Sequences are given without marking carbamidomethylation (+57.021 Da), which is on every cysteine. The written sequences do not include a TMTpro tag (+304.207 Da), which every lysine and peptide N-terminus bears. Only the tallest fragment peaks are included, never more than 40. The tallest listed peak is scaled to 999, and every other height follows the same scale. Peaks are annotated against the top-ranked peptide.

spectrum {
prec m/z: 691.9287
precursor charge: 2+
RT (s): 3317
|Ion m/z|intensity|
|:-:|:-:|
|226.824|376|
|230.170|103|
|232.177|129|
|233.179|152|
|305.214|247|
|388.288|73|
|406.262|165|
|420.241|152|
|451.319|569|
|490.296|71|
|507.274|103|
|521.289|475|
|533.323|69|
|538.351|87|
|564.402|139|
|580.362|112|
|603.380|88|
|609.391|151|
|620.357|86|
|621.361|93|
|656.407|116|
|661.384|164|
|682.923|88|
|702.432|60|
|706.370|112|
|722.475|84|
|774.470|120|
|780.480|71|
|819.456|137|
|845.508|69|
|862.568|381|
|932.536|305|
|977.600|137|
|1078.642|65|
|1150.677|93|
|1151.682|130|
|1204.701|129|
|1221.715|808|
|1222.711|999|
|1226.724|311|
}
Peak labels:
- y1+, 451.319
- y2+, 538.351
- y3+, 609.391
- y4+, 722.475
- b1+, 420.241
- b2+, 533.323
- b3+, 661.384
- b4+, 774.470
- b5+, 845.508
- b6+, 932.536
- precursor-H2O++, 682.923
- tag ion, 305.214
Candidate: DIQIASK
Confidence: 0.98
PTMs: only the fixed ones
Chemical formula: C49[13C]14H109N11[15N]4O18
Theoretical neutral mass: 1381.8426 Da
Error: +0.2 ppm
Matched intensity: 27%
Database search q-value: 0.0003
Protein match: Uncharacterized protein (Bd1600, Q6MMM6)
Position in protein: 265-271
Taxon: Bdellovibrio bacteriovorus

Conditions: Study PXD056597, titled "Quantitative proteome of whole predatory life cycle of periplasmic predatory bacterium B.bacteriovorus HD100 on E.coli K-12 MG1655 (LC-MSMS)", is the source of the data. The sample derives from Bdellovibrio bacteriovorus HD100. Recorded for this sample: strain: HD100 and K-12 MG1655; material: cell pellet; genotype: wild type; medium: Ca/HEPES buffer. Digestion: trypsin. MS used: Orbitrap Fusion Lumos.